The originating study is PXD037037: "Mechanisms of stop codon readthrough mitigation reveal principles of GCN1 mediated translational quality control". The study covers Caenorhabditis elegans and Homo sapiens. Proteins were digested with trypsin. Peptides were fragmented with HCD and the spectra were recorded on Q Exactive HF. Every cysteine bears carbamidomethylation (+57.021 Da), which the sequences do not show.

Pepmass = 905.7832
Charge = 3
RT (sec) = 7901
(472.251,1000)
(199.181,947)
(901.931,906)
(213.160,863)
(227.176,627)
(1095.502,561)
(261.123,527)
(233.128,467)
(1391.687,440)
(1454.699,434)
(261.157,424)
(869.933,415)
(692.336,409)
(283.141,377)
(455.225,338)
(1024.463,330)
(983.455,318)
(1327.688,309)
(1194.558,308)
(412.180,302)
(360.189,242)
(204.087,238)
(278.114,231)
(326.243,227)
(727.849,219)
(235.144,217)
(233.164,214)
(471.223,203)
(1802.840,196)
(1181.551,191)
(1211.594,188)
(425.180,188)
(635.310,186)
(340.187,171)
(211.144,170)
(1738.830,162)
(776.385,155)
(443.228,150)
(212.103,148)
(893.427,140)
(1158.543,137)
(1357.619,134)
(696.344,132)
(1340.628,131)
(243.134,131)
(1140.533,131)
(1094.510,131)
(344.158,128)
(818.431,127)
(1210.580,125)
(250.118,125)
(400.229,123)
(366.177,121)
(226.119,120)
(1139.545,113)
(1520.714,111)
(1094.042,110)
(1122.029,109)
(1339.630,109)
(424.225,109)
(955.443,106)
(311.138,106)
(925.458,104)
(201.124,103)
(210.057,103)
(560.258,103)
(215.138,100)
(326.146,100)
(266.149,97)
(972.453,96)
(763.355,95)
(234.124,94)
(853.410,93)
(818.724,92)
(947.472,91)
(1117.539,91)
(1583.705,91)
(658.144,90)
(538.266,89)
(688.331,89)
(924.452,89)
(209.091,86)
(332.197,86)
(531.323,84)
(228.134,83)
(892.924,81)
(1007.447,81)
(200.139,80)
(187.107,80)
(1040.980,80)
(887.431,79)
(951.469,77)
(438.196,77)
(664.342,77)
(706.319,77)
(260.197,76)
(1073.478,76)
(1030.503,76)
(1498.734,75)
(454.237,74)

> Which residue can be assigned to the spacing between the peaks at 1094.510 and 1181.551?
The residue mass of serine (S) is 87.032, which matches the gap of 87.041.

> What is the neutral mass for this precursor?
Take the m/z, subtract 1.00728, multiply what remains by 3, and you get 2714.328 Da.

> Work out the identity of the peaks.
531.323 -> y4 | 818.431 -> y7 +GTE | 947.472 -> y8 +E | 1094.510 -> y9 +M[+15.9949] | 1181.551 -> y10 +S | 1391.687 -> y12 +PI | 696.344 -> y12++ | 1520.714 -> y13 +E | 853.410 -> y15++ +GQ | 1802.840 -> y16 +P | 901.931 -> y16++ | 983.455 -> y17++ +Y | 1122.029 -> y19++ +YN | 213.160 -> b2 +LV | 326.243 -> b3 +I | 400.229 -> y3-H2O | 1117.539 -> y10-CH4SO | 1327.688 -> y12-CH4SO | 664.342 -> y12-CH4SO++ | 869.933 -> y16-CH4SO++ | 892.924 -> y16-H2O++ | 893.427 -> y16-NH3++ | 951.469 -> y17-CH4SO++ | 283.141 -> int PGQ | 340.187 -> int EPI | 412.180 -> int PGQE | 424.225 -> int IFY | 425.180 -> int FYN | 538.266 -> int IFYN

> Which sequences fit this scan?
1) LVIFYNYPGQEPISM[+15.9949]EGTELRDK (confidence 99%)

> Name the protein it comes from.
RING-type domain-containing protein (C18B12.4, Q9XX98, Caenorhabditis elegans), residues 126 to 148.

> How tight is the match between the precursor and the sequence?
m/z calculated: 905.7827. Resulting error: +0.6 ppm.